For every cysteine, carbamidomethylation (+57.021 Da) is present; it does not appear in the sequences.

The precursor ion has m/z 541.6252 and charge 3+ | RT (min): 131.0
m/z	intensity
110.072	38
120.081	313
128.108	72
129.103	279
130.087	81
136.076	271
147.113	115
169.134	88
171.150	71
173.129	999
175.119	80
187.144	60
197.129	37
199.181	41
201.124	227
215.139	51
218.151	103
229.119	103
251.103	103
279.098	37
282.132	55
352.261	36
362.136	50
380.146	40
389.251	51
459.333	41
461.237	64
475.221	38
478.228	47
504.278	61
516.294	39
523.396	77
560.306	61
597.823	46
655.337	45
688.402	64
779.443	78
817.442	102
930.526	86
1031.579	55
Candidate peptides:
* SIIDYTLEKVNEAK (0.99)
Modified residues: none | Formula: C72H119N17O25 | Calculated mass: 1621.8563 Da | Explained intensity: 72% | Bonds covered: 11 of 13 | From protein: Zinc finger E-box-binding homeobox 2 (ZEB2, O60315) | Species: Homo sapiens | Measured neutral mass: 1621.854 Da | Stretches of unproven order: S1-I2, N11-E12
Peak identities: y1 = 147.113; y2 = 218.151; y4 = 461.237; y5 = 560.306; y6 = 688.402; y7 = 817.442; y8 = 930.526; y9 = 1031.579; y9²⁺ = 516.294; y10²⁺ = 597.823; y11²⁺ = 655.337; b2 = 201.124; y1-H2O = 129.103; y1-NH3 = 130.087; a2 = 173.129; internal TL-CO = 187.144; internal TL-H2O = 197.129; internal TL = 215.139; internal ID = 229.119; internal DY-CO = 251.103; internal DY = 279.098; internal DYT-H2O = 362.136; internal DYT = 380.146; Imm-Y = 136.076

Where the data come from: Source organism: Homo sapiens. Recorded for this sample: material: peripheral blood mononuclear cells; treatment: untreated control; extract: nuclear proteins; method: Q Exactive LC-MS/MS. Enzyme: trypsin. The fragments were produced by HCD.